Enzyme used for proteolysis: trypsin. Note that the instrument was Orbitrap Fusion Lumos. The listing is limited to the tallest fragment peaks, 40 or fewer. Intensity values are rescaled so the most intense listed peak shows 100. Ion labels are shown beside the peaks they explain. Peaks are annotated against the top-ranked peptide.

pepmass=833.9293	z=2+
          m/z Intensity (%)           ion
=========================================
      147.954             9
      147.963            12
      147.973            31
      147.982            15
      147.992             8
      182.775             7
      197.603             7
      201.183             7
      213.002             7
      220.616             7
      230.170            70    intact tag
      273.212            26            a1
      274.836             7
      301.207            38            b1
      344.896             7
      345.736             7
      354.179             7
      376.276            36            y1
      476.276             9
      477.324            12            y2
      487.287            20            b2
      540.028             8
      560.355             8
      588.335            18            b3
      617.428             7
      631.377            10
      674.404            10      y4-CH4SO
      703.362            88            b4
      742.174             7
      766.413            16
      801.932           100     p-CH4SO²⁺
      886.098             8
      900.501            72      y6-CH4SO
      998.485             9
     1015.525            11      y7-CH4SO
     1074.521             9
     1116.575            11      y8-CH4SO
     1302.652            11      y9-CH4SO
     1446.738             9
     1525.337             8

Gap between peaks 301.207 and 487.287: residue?
A gap of 186.080 fits tryptophan (W), residue mass 186.079.

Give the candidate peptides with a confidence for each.
(tmt)-AWTDPENM(ox)TK(tmt)
P(correct): 99%